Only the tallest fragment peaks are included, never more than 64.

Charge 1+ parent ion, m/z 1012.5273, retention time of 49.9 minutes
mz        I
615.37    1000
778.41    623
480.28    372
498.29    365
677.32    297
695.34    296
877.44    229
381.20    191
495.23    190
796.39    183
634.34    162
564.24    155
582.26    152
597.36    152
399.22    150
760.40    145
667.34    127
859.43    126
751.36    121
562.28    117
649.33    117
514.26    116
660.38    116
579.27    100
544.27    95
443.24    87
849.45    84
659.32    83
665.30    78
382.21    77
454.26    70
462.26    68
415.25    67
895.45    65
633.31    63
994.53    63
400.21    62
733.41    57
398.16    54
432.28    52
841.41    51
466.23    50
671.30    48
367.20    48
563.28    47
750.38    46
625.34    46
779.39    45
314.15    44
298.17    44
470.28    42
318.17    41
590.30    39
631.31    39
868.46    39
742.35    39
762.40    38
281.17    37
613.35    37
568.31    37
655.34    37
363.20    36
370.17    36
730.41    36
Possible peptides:
* SFYPSLTVV (confidence 0.99)
Molecular formula: C49H73N9O14; Calculated mass: 1011.5277 Da; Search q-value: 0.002; Protein: HMG box-containing protein 1 (HBP1, O60381); Precursor neutral mass: 1011.520 Da; Residues the ladder does not order: S1-F2
Interpreted peaks:
| m/z | ion |
|---|---|
| 298.17 | int(PSL) |
| 370.17 | a3 |
| 398.16 | b3 |
| 399.22 | int(PSLT) |
| 495.23 | b4 |
| 498.29 | int(PSLTV) |
| 564.24 | b5-H2O |
| 582.26 | b5 |
| 597.36 | y6-H2O |
| 615.37 | y6 |
| 667.34 | a6 |
| 677.32 | b6-H2O |
| 695.34 | b6 |
| 760.40 | y7-H2O |
| 778.41 | y7 |
| 796.39 | b7 |
| 877.44 | b8-H2O |
| 895.45 | b8 |
| 994.53 | precursor-H2O |

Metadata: The specimen is from Homo sapiens. Note that the peptides were measured with no protease digestion. MS/MS acquired on Bruker Daltonics timsTOF series.